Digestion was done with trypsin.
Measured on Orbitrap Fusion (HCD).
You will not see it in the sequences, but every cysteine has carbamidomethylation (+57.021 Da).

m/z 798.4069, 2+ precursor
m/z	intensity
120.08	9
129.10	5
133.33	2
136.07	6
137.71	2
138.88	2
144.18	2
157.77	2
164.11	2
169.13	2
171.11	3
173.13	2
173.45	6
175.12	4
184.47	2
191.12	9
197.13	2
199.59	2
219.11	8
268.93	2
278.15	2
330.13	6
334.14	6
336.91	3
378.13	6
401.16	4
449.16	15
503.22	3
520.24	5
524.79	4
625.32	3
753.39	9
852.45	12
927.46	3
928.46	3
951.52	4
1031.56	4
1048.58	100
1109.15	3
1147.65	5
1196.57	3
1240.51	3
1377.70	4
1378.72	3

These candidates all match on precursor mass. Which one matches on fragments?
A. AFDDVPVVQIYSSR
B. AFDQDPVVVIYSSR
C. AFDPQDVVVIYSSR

Chosen: A (AFDDVPVVQIYSSR).

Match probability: 0.99
Identified fragments:
ion	m/z
y9	1048.58
b4	449.16
y7	852.45
y6	753.39
immonium F	120.08
a2	191.12
b2	219.11
immonium Y	136.07
b3	334.14
DDV internal	330.13
FDD internal	378.13
y10	1147.65
y12	1377.70
y8	951.52
y9^2+	524.79
y9-NH3	1031.56
y1	175.12
y5	625.32
VP-CO internal	169.13
VP internal	197.13